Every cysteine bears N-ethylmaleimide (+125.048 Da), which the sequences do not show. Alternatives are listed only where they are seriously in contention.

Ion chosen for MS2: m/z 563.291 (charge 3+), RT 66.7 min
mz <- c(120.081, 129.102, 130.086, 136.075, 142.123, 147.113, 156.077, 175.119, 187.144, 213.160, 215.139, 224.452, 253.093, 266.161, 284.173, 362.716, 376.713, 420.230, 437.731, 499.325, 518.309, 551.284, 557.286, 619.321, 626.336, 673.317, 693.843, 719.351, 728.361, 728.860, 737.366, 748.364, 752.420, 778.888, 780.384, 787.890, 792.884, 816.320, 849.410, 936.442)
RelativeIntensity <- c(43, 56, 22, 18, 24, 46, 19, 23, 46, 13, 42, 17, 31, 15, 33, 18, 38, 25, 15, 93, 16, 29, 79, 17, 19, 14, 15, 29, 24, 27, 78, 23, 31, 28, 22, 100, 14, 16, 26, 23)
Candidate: LTFRPHSTESFTHK 99%
Elemental formula: C76H114N22O22; Calculated monoisotopic mass: 1686.8478 Da; Intensity explained: 67%; Bond coverage: 9 of 13; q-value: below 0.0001; Taxon: Drosophila melanogaster; Order not fixed by the main ion series: F3-R4, P5-H6, S10-T12
Marked peaks: 120.08 = imm F, 129.10 = y1-H2O, 130.09 = y1-NH3, 147.11 = y1, 187.14 = a2, 215.14 = b2, 266.16 = y2-H2O, 284.17 = y2, 376.71 = b6^2, 420.23 = b7^2, 518.31 = b4, 557.29 = prec-H2O^3, 619.32 = y5, 693.84 = b12-H2O^2, 728.36 = y12-H2O^2, 728.86 = y12-H2O^2+i, 737.37 = y12^2, 748.36 = y6, 752.42 = b6, 778.89 = y13-H2O^2, 787.89 = y13^2, 849.41 = y7, 936.44 = y8

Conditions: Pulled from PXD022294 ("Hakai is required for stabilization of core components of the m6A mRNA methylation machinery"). The specimen is from Drosophila melanogaster. Sample details: strain: S2R+; material: cells; genotype: control knockdown (lacZ dsRNA). Protease used: trypsin. MS2 spectra: HCD, acquired on Q Exactive Plus.